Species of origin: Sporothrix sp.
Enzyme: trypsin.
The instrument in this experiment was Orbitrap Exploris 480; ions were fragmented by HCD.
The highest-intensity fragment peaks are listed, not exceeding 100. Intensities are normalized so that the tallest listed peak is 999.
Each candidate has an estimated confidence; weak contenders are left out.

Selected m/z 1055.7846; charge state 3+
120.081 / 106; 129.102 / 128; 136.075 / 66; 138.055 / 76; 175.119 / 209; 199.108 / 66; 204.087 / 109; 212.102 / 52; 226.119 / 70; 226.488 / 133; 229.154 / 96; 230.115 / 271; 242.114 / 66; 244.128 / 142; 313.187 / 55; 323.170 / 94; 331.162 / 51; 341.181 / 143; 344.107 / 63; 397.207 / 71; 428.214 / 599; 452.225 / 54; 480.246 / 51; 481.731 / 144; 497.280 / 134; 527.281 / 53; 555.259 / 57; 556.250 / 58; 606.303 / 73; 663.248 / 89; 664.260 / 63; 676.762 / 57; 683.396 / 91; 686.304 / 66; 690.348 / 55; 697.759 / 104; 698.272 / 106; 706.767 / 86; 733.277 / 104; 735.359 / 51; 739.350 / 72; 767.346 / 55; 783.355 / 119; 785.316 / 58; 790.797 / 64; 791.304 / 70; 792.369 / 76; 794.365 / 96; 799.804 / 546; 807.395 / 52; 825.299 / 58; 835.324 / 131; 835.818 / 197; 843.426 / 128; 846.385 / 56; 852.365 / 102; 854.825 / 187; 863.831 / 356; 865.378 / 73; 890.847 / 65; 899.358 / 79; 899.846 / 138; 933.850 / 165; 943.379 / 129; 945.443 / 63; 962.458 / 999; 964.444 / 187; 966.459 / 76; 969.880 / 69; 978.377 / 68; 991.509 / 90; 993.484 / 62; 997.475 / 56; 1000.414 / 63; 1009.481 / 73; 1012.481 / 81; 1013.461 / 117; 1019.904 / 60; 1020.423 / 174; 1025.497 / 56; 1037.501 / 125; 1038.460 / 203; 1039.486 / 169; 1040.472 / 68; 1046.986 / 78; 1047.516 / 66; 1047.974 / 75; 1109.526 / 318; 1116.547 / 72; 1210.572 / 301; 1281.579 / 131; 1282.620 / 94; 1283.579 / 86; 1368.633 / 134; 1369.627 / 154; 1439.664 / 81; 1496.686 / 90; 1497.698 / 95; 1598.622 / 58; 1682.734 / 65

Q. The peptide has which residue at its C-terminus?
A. Arginine, R.

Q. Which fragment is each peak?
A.
y1 +R	175.119
y5	606.303
y8 +PMQ	962.458
y8^2	481.731
y9 +F	1109.526
y9^2	555.259
y10 +T	1210.572
y12 +SA	1368.633
y13 +A	1439.664
y14 +G	1496.686
y16 +DA	1682.734
b3 +[Acetyl]-ADD	344.107
b7	825.299
b11^2	663.248
b12^2 +S	706.767
b14 +AD	1598.622
b14^2	799.804
b15^2 +A	835.324
b16^2 +G	863.831
b17^2 +A	899.358
b19^2 +SA	978.377
y8-17	945.443
b12-18^2	697.759
b13-18^2	733.277
b14-18^2	790.797
b14-17^2	791.304
b16-18^2	854.825
b17-17^2	890.847
b18-18^2	933.850
b19-17^2	969.880
b20-18^2	1019.904
int. ASA-18	212.102
int. ASA	230.115
int. ASAT	331.162
Imm-F	120.081
y12 13C	1369.627
y14 13C	1497.698

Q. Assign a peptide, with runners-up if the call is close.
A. [Acetyl]-ADDSQHEHTFDSADAGASATFPMQC[Carbamidomethyl]SALR (confidence 99%)